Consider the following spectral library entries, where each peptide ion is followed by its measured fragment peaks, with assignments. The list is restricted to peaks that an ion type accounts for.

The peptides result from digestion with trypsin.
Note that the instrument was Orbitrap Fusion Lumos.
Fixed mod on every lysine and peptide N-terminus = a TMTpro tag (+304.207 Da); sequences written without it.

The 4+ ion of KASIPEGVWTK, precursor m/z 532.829
159.091 / 41% = imm(W), 227.102 / 7% = int. PE, 276.687 / 4% = y2(2+), 284.123 / 15% = int. PEG, 305.214 / 5% = tag ion, 361.214 / 14% = y3-17(2+), 369.727 / 3% = y3(2+), 404.779 / 6% = b2(2+), 439.291 / 6% = b3-18(2+), 448.296 / 44% = b3(2+)
451.319 / 55% = y1, 495.833 / 8% = b4-18(2+), 504.838 / 100% = b4(2+), 552.367 / 65% = y2, 617.886 / 24% = b6(2+), 646.396 / 87% = b7(2+), 695.930 / 22% = b8(2+), 720.437 / 3% = y3-18, 737.519 / 2% = b1, 738.446 / 21% = y3
895.584 / 4% = b3, 980.680 / 3% = a4, 990.656 / 1% = b4-18, 1008.670 / 7% = b4
Conf.: 0.99

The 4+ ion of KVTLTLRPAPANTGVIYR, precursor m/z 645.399
175.119 / 53% = y1, 305.214 / 33% = tag ion, 321.156 / 24% = y2-17, 338.182 / 8% = y2, 369.263 / 21% = b1(2+), 469.320 / 15% = b3(2+), 474.321 / 27% = b7(3+), 495.771 / 15% = y9(2+), 525.861 / 24% = b4(2+), 530.350 / 10% = b9(3+)
576.388 / 39% = b5(2+), 677.085 / 83% = b14(3+), 702.470 / 36% = b7-17(2+), 710.108 / 31% = b15(3+), 921.540 / 13% = y17(2+), 922.035 / 29% = y17(2+)+i, 990.535 / 59% = y9, 1061.570 / 18% = y10, 1064.655 / 18% = b15(2+), 1158.628 / 100% = y11
1297.701 / 8% = y12-17
Conf.: 0.99

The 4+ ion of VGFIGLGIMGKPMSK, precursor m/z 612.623
143.117 / 9% = int. IG-28, 171.112 / 5% = int. IG, 201.105 / 7% = int. PM-28, 228.134 / 7% = int. GLG, 229.100 / 4% = int. PM, 305.214 / 24% = tag ion, 376.288 / 3% = a1, 383.726 / 18% = y4(2+), 404.283 / 13% = b1, 451.320 / 13% = y1
461.304 / 21% = b2, 462.337 / 3% = int. GK-28, 490.330 / 31% = int. GK, 538.352 / 34% = y2, 580.377 / 13% = a3, 599.876 / 8% = y5(2+), 608.372 / 68% = b3, 621.370 / 38% = int. MGK, 628.387 / 46% = y6(2+), 669.390 / 14% = y3
693.908 / 36% = y7(2+), 721.455 / 32% = b4, 750.447 / 5% = y8(2+), 766.444 / 91% = y4, 778.477 / 100% = b5, 778.960 / 17% = y9(2+), 835.500 / 1% = y10(2+), 835.999 / 1% = y10(2+)+i, 841.520 / 7% = b11(2+), 863.570 / 4% = a6
864.011 / 3% = y11(2+), 891.560 / 17% = b6, 948.582 / 69% = b7, 1033.673 / 1% = a8, 1061.666 / 5% = b8
Conf.: 0.99